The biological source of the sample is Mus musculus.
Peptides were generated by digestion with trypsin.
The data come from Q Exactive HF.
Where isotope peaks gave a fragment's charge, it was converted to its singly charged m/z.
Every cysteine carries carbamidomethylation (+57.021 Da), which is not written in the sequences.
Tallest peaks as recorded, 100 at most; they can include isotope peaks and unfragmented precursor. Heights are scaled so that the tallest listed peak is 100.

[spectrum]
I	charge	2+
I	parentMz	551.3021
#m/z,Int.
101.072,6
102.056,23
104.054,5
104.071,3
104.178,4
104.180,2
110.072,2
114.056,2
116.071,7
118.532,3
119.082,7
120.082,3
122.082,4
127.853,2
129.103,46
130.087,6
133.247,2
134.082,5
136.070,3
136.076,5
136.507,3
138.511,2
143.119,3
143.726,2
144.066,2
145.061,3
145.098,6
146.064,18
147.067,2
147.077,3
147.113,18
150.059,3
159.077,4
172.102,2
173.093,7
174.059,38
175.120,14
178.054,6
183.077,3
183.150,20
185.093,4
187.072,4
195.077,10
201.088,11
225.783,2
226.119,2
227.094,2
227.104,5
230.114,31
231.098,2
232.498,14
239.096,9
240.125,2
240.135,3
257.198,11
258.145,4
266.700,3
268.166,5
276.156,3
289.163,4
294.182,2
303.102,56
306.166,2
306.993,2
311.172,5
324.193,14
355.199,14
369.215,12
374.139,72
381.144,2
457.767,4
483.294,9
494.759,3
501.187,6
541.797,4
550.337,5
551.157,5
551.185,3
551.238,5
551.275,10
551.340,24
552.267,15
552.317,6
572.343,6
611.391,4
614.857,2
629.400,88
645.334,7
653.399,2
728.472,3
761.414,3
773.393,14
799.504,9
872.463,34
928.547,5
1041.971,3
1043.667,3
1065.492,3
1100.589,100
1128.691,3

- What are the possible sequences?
  [Acetyl]-MEAVPEKKK 99%

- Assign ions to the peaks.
  102.06 = imm(E); 104.05 = imm(M); 129.10 = y1-H2O; 130.09 = y1-NH3; 146.06 = a1; 147.07 = a1 iso1; 147.11 = y1; 174.06 = b1; 257.20 = y2-H2O; 268.17 = int. AVP; 303.10 = b2; 355.20 = int. PEK; 374.14 = b3; 483.29 = int. PEKK; 611.39 = y5-H2O; 629.40 = y5; 728.47 = y6; 799.50 = y7; 928.55 = y8

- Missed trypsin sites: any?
  The sequence shows 2: after K7 and K8.

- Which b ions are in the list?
  b1, b2 and b3.

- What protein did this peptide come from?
  Large ribosomal subunit protein uL30 (Rpl7, P14148), residues 1 to 9.